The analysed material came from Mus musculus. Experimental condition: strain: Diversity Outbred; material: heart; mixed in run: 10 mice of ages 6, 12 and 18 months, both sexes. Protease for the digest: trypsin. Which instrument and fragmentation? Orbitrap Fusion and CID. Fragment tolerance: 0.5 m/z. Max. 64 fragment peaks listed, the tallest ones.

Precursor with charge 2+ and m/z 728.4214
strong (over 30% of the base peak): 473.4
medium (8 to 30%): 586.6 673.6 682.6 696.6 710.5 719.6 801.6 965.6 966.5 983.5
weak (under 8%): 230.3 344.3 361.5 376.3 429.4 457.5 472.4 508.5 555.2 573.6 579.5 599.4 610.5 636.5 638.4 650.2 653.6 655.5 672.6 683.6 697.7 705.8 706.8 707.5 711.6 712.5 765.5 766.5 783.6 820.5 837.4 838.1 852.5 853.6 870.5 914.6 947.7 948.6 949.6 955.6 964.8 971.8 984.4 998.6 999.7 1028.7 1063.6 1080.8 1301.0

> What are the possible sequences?
ALNEGGLQSIPK[TMT6plex]
Estimated probability: 0.99
Other contenders: n/a

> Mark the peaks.
376.3	y1
473.4	y2
579.5	y9^2
586.6	y3
636.5	y10^2
638.4	b7-NH3
673.6	y4
719.6	prec-H2O^2
766.5	b8-NH3
801.6	y5
853.6	b9-NH3
870.5	b9
965.6	b10-H2O
983.5	b10
984.4	b10 iso1
1028.7	y8

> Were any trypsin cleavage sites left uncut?
Count: 0.

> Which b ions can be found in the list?
b9 and b10.